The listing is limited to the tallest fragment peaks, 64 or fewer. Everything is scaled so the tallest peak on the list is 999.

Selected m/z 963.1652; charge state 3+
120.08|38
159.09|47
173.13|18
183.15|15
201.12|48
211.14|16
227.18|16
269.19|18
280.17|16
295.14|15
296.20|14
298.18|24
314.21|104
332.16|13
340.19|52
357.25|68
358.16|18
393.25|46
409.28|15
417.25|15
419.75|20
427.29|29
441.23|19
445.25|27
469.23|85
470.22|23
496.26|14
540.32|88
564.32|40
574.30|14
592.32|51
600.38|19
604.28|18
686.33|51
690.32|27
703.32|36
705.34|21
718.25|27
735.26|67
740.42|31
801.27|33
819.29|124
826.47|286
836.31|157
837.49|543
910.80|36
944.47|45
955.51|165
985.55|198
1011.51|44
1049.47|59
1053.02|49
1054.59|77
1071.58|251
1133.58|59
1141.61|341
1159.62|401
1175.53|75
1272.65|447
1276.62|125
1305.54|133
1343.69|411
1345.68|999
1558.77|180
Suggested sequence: SLLLLEDLGSSMADVAMSVEPEKDPLK (confidence 90%)
Modifications: none
Formula: C125H211N29O44S2
Precursor error: +4.6 ppm
Residues the ladder does not order: S1-L2, L5-V15, P21-E22, K23-D24, P25-K27
Assignments: {"173.13": "a2", "201.12": "b2", "296.20": "b3-H2O", "314.21": "b3", "357.25": "y3", "358.16": "int LED", "409.28": "b4-H2O", "427.29": "b4", "470.22": "int PEKD", "600.38": "y5", "826.47": "y7", "955.51": "y8", "1054.59": "y9", "1141.61": "y10", "1272.65": "y11", "1343.69": "y12"}

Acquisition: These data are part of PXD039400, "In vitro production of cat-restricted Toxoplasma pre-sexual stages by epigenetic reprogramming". Organisms in this study: Homo sapiens and Toxoplasma gondii RH. Recorded for this sample: strain: RH AP2XII-1 mAID / AP2XI-2 mAID; material: infected human foreskin fibroblast cells; genotype: AP2XII-1 and AP2XI-2 conditional double knockdown (auxin-inducible degron); treatment: indole-3-acetic acid (AP2 depletion); time: 48 h; medium: DMEM with 10% fetal bovine serum. Enzymatic digestion was performed using trypsin. The mass spectrometer used for acquisition was Q Exactive HF.